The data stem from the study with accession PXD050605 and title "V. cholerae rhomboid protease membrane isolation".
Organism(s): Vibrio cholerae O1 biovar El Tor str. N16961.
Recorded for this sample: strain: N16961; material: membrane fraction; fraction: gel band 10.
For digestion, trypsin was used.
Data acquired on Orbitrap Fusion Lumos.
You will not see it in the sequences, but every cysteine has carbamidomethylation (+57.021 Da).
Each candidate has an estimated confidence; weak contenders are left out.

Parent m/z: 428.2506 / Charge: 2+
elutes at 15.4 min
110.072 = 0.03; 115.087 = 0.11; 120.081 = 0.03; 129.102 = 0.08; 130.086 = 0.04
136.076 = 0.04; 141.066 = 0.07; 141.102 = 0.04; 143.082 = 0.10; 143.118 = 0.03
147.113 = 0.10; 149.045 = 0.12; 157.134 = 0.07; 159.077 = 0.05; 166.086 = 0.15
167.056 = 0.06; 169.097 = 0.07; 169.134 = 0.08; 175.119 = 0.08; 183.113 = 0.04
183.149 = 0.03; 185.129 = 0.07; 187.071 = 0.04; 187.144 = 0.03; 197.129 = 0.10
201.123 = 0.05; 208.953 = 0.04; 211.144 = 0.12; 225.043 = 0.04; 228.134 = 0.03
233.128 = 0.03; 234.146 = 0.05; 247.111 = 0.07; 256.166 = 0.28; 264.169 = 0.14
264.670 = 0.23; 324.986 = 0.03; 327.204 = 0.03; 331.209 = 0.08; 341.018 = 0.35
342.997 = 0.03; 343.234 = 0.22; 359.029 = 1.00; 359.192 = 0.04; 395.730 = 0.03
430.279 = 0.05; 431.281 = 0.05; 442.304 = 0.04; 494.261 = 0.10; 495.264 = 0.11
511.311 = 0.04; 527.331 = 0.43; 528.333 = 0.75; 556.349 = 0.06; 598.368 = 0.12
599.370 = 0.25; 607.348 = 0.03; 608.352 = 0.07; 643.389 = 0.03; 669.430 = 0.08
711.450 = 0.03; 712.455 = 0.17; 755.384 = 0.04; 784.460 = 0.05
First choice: ADLNVPVK, 90%
Modified residues: none; Theoretical neutral mass: 854.4862 Da; Precursor mass error: +0.6 ppm; Matched intensity: 11%; Backbone bonds with an ion: 6 of 7; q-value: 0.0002; Protein's organism: Vibrio cholerae; Precursor neutral mass: 854.487 Da
Ion assignments:
ion	m/z
y1-H2O	129.102
y1-NH3	130.086
y1	147.113
a2	159.077
b2	187.071
y3	343.234
y4	442.304
y5	556.349
y6	669.430
y7	784.460